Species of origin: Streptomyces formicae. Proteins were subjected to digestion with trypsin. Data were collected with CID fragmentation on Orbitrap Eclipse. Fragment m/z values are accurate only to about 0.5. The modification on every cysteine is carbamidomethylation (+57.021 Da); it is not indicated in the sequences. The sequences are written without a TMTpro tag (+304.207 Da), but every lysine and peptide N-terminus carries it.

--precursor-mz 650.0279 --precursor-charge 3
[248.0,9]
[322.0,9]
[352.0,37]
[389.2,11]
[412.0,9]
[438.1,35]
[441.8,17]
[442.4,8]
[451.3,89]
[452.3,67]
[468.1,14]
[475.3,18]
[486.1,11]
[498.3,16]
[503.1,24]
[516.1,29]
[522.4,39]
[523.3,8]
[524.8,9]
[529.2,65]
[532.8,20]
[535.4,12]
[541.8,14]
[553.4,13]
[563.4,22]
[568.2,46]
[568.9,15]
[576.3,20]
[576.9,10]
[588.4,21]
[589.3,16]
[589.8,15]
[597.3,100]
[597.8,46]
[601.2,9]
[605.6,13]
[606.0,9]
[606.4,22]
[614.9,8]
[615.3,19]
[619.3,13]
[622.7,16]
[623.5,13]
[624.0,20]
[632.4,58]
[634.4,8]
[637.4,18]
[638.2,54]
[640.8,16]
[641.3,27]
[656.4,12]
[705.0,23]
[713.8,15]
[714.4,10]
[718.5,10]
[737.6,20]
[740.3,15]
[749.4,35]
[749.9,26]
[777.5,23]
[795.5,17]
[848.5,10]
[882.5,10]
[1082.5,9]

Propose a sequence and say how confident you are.
AVPYM[+15.9949]LSAGTDAK 0.99

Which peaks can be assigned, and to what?
451.3 is y(1); 568.2 is b(8)-H2O++; 522.4 is y(2); 749.4 is b(12)++; 705.0 is b(11)-H2O++; 737.6 is y(11)++; 475.3 is b(2); 637.4 is y(3); 795.5 is y(5); 498.3 is b(6)++; 713.8 is b(11)++; 541.8 is b(7)++; 656.4 is b(10)++; 882.5 is b(5); 1082.5 is b(7); 606.0 is b(9)++; 523.3 is y(2) isotope

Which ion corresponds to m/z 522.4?
m/z 522.4 is y(2): the last 2 residues (AK), charge 1+.

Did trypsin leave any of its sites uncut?
No missed sites.

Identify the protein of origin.
Acetylornithine deacetylase/Succinyl-diaminopimelate desuccinylase-related deacylase (KY5_1509c, A0A291Q4V6), residues 376 to 388.

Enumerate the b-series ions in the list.
b2, b5, b6, b7, b9, b10, b11 and b12.